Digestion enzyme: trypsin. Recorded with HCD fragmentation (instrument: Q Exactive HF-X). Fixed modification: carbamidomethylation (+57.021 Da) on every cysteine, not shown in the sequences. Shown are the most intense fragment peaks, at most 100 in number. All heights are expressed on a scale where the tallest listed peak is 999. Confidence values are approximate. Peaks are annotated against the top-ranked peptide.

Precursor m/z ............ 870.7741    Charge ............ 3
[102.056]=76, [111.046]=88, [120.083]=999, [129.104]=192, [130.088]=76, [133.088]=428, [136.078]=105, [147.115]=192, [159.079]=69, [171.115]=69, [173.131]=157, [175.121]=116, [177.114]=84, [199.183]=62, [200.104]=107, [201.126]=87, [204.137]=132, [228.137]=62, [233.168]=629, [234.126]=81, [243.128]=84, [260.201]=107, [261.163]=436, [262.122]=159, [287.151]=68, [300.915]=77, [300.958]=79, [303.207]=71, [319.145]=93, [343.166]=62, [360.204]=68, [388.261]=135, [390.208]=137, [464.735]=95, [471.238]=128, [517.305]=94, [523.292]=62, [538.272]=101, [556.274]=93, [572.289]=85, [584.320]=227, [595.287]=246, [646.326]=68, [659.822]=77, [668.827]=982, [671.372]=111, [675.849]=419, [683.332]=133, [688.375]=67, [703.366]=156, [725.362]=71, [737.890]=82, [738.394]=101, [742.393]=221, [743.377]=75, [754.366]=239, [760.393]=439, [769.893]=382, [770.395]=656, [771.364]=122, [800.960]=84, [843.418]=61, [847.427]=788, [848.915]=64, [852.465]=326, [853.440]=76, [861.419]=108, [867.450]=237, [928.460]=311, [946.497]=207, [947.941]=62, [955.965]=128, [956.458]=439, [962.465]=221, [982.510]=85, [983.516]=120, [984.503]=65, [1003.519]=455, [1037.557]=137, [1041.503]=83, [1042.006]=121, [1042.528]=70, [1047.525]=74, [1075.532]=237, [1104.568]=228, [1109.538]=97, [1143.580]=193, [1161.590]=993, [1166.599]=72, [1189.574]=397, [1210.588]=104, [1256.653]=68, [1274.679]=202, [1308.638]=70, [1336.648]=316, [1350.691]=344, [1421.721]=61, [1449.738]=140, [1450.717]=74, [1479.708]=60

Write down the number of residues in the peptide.
Residue count: 26.

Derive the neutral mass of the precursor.
2609.300 Da, calculated as (m/z − 1.00728) × 3.

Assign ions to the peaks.
* 102.056 = Imm-E
* 120.083 = Imm-F
* 129.104 = y1-H2O
* 130.088 = y1-NH3
* 147.115 = y1
* 159.079 = int. SA
* 171.115 = int. IG
* 173.131 = int. LS-CO
* 201.126 = int. LS
* 234.126 = int. FN-CO
* 260.201 = y2
* 262.122 = int. FN
* 319.145 = int. GFN
* 388.261 = y4
* 464.735 = b9++
* 471.238 = b4
* 517.305 = y5
* 538.272 = b10++
* 572.289 = y13-H2O++
* 584.320 = b5
* 595.287 = b11++
* 659.822 = b12-H2O++
* 668.827 = b12++
* 703.366 = y7
* 742.393 = b7
* 760.393 = y8
* 847.427 = y9
* 928.460 = b9
* 946.497 = y10
* 1003.519 = y11
* 1075.532 = b10
* 1104.568 = y12
* 1143.580 = y13-H2O
* 1161.590 = y13
* 1189.574 = b11
* 1274.679 = y14
* 1336.648 = b12
* 1449.738 = b13

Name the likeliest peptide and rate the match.
* RNAELSAEGFNFIGTGVSGGEEGALK: 99%
Probably mixed in: FIEPSEGILACGYVGK [z=2] - y2 204.137, b2 261.163, y3 303.207, b3 390.208, y5 523.292, y6 683.332, y7 754.366, y8 867.450, y10 1037.557, y11 1166.599, y13 1350.691